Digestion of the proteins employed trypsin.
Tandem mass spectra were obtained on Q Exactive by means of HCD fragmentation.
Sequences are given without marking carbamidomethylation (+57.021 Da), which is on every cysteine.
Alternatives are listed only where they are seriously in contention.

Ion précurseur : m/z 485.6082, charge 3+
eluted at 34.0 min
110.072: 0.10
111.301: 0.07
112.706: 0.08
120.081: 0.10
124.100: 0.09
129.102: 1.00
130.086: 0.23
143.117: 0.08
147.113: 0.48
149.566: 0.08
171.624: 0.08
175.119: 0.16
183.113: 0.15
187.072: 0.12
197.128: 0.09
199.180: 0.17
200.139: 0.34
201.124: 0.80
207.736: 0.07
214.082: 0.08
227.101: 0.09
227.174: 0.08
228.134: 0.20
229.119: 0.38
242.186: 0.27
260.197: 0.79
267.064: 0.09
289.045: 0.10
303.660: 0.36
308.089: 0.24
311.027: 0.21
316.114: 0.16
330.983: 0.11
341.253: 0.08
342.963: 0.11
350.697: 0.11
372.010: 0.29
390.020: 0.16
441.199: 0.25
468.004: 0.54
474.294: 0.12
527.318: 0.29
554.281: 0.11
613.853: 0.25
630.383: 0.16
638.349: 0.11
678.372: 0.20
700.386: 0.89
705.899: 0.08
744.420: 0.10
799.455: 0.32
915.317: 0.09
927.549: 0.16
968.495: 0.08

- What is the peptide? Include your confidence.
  {"VEGEIKVPEVDIK": "near certain, 99%"}

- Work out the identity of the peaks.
  147.113: y1
260.197: y2
474.294: y4
700.386: y6
350.697: y6^2
799.455: y7
927.549: y8
613.853: y11^2
678.372: y12^2
229.119: b2
129.102: y1-18
130.086: y1-17
242.186: y2-18
638.349: b6-18
201.124: a2
187.072: internal-EG
197.128: internal-VP
227.101: internal-PE
316.114: internal-EGE
341.253: internal-IKV
441.199: internal-PEVD
554.281: internal-PEVDI

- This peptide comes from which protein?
  AHNAK nucleoprotein (Ahnak, E9Q616), residues 2590 to 2602.

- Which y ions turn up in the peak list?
  y1, y2, y4, y6, y7, y8, y11 and y12.

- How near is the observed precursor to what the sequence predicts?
  Calculated m/z 485.6082 implies an error of 0.0 ppm.

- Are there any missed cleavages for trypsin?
  1: after K6.